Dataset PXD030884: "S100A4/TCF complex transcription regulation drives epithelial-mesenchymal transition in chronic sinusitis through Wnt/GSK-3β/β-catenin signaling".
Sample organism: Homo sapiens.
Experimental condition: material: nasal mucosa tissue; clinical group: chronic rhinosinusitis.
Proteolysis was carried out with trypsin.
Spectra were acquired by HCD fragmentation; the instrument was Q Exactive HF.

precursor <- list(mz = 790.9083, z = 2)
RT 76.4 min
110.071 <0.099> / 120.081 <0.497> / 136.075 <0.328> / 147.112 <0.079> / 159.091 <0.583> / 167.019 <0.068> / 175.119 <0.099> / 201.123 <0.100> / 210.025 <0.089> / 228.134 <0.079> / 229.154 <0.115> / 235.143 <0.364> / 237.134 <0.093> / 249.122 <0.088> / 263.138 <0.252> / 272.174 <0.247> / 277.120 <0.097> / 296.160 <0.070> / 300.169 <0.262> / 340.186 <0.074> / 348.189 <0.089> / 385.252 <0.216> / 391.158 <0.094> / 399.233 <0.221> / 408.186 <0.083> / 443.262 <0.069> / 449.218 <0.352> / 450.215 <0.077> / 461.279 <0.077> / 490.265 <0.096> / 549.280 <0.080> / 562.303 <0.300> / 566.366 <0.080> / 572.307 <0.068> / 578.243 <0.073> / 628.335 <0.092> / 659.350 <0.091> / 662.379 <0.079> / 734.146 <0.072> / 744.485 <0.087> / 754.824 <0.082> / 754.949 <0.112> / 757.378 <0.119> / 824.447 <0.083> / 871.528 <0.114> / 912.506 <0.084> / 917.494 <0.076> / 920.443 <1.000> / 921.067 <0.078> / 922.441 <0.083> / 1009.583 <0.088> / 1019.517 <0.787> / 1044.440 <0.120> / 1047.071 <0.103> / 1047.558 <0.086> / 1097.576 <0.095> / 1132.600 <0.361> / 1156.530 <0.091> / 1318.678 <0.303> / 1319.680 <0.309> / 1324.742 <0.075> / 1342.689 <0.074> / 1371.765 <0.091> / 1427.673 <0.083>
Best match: YVWLVYEQDRPL
Confidence in the match: 0.99
Alternatives: none close
PTMs: none | Theoretical neutral mass: 1579.8035 Da | Share of listed intensity explained: 57% | Protein: Phosphatidylethanolamine-binding protein 1 (PEBP1, P30086) | Residues: 120-131 | Measured neutral mass: 1579.802 Da | Residues the ladder does not order: Y1-V2, Q8-D9, P11-L12
Explained peaks: y2 (229.154), y3 (385.252), y5 (628.335), y6 (757.378), y7 (920.443), y8 (1019.517), y9 (1132.600), y10 (1318.678), b2 (263.138), b3 (449.218), b4 (562.303), b6 (824.447), a2 (235.143), WL-CO internal (272.174), WL internal (300.169), imm(Y) (136.075), imm(W) (159.091), y10 M+1 (1319.680)